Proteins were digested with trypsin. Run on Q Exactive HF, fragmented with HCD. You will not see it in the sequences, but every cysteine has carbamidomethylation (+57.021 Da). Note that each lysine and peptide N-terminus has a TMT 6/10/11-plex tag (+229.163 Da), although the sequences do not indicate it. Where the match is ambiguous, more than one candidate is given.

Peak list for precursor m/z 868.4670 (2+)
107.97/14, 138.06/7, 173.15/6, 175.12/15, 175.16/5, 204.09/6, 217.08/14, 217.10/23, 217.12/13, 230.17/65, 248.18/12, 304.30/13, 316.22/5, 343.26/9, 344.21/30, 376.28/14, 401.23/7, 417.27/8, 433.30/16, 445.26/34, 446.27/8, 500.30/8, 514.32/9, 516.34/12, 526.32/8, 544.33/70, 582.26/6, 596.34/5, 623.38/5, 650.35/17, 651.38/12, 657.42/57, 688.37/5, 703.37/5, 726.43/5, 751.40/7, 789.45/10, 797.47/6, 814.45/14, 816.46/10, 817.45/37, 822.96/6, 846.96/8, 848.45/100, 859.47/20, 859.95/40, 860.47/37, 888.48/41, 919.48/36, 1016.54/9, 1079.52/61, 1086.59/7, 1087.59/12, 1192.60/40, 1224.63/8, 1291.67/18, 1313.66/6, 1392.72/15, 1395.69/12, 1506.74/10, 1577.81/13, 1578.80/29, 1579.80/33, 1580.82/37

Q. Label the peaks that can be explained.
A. y1 (376.28), y2 (433.30), y4 (650.35), y5 (751.40), y6 (848.45), y7 (919.48), y8 (1079.52), y9 (1192.60), y10 (1291.67), y11 (1392.72), b1 (344.21), b2 (445.26), b3 (544.33), b4 (657.42), b5 (817.45), b6 (888.48), b8 (1086.59), b3-H2O (526.32), a1 (316.22), a2 (417.27), a3 (516.34), a5 (789.45), p-H2O(2+) (859.47), p-NH3(2+) (859.95), cleaved tag (230.17)

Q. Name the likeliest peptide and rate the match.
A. NTVICAPTGCGK, 0.99

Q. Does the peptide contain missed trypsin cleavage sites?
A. No site was missed.

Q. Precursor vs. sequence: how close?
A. That is an error of +1.8 ppm, since the calculated m/z is 868.4654.

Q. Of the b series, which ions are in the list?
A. b1, b2, b3, b4, b5, b6 and b8.

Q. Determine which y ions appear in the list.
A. y1, y2, y4, y5, y6, y7, y8, y9, y10 and y11.